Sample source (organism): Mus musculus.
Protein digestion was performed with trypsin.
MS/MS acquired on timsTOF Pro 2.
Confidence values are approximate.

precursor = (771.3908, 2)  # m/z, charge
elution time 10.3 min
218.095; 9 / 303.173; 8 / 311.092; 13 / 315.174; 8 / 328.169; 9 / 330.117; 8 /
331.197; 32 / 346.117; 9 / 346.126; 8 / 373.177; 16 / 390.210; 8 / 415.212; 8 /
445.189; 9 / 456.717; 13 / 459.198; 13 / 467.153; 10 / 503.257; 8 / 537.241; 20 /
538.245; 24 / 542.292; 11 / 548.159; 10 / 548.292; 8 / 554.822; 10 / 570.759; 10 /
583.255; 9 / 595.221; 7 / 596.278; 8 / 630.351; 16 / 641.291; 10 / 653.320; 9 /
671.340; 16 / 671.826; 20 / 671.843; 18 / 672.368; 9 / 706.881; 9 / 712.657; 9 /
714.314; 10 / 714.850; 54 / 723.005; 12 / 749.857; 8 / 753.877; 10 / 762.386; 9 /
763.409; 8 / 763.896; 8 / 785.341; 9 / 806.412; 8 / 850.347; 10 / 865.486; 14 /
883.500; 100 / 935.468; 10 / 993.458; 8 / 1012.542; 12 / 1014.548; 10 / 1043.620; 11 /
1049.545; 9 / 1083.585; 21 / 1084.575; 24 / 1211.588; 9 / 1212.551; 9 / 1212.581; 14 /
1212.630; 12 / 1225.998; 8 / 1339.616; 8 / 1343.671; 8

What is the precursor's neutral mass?
Mass (neutral) 1540.767 Da, computed as (m/z − 1.00728) × 2.

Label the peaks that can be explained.
331.197  y3
630.351  y6
883.500  y8
1012.542  y9
1083.585  y10
542.292  y10(2+)
1212.630  y11
671.340  y12(2+)
714.850  y13(2+)
456.717  b8(2+)
1211.588  b11
415.212  y4-NH3
865.486  y8-H2O
762.386  prec-H2O(2+)
346.126  int. SEE
671.843  y12(2+) M+1

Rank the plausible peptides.
LSEEAEPRPTTPSK
Reliability: very high, 99%

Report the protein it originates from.
Serine/threonine-protein kinase 10 (Stk10, O55098), residues 940 to 953.

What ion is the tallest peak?
The peak at m/z 883.500 is the ion y8, which here means the last 8 residues (PRPTTPSK), charge 1+.

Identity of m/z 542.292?
m/z 542.292 represents y10(2+), namely the last 10 residues (AEPRPTTPSK), charge 2+.

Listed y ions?
y3, y6, y8, y9, y10, y11, y12 and y13.